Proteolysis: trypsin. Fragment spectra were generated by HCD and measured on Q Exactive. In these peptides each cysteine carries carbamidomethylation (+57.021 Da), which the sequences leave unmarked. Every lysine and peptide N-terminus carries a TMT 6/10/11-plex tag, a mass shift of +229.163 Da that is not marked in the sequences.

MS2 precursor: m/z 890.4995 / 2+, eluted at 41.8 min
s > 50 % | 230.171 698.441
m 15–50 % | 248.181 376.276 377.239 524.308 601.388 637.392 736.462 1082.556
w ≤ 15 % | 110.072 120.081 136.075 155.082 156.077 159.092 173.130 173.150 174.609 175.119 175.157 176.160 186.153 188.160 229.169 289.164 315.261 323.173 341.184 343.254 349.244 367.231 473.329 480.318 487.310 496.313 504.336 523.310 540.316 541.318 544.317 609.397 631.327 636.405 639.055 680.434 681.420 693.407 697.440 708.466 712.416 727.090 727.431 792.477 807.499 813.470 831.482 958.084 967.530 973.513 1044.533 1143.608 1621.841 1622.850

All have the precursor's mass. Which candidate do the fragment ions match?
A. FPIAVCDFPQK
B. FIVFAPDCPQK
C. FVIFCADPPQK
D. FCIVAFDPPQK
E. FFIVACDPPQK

Answer: E

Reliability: 99%
Fragment annotation:
| m/z | ion |
|---|---|
| 120.081 | immonium F |
| 230.171 | tag ion |
| 323.173 | internal PPQ |
| 349.244 | a1+ |
| 376.276 | y1+ |
| 377.239 | b1+ |
| 487.310 | y2-NH3+ |
| 496.313 | a2+ |
| 504.336 | y2+ |
| 524.308 | b2+ |
| 601.388 | y3+ |
| 609.397 | a3+ |
| 637.392 | b3+ |
| 680.434 | y4-H2O+ |
| 681.420 | y4-NH3+ |
| 698.441 | y4+ |
| 708.466 | a4+ |
| 736.462 | b4+ |
| 807.499 | b5+ |
| 813.470 | y5+ |
| 967.530 | b6+ |
| 1044.533 | y7+ |
| 1082.556 | b7+ |
| 1143.608 | y8+ |